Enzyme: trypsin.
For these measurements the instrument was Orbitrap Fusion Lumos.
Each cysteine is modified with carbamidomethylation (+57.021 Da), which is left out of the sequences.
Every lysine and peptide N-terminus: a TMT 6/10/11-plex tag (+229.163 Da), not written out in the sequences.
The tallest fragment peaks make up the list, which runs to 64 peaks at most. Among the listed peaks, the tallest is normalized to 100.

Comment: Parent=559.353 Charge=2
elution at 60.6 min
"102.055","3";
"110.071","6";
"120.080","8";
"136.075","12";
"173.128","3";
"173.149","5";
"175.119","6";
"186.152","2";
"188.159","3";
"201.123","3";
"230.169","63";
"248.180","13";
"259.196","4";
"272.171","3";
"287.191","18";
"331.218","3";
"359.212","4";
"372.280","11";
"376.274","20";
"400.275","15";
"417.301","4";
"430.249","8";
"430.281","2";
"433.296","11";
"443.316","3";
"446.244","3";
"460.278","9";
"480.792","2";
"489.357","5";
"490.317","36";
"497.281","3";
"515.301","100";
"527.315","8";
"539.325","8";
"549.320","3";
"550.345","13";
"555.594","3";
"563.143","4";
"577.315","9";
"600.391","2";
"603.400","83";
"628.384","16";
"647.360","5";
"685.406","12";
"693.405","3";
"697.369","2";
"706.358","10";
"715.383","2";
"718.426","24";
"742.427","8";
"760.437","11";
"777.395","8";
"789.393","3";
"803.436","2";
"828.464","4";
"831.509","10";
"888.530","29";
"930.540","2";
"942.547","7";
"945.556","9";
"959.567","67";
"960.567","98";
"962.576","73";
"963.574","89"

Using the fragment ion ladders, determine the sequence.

The precursor at m/z 559.353 with charge 2+ has a neutral mass of 1116.691 Da.

In the y series, reading runs from the C-terminus and begins at water plus a proton (19.018):
y1 376.274: +357.256 = K(+229.16)
y2 433.296: +57.022 = G
y3 490.317: +57.021 = G
y4 603.400: +113.083 = L/I
y5 718.426: +115.026 = D
y6 831.509: +113.083 = L/I
Subtract the last y ion from the whole peptide (MH+): 286.19 = G with the terminal +229.16

b series | from N-terminus | start H+ (1.007):
b1 287.191: +286.184 = G with the terminal +229.16
b2 400.275: +113.084 = L/I
b3 515.301: +115.026 = D
b4 628.384: +113.083 = L/I
b5 685.406: +57.022 = G
b6 742.427: +57.021 = G
From: last b ion; to: whole peptide (MH+ - H2O); difference: 357.26 = K(+229.16)

So the match is GLDLGGK, and its mass works out to 1116.691 Da. Telling L from I takes more than these masses.

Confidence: 0.99
Fragment matches:
376.274 y1
433.296 y2
490.317 y3
603.400 y4
718.426 y5
831.509 y6
287.191 b1
400.275 b2
515.301 b3
628.384 b4
685.406 b5
742.427 b6
259.196 a1
372.280 a2
600.391 a4
550.345 parent-H2O++
230.169 whole tag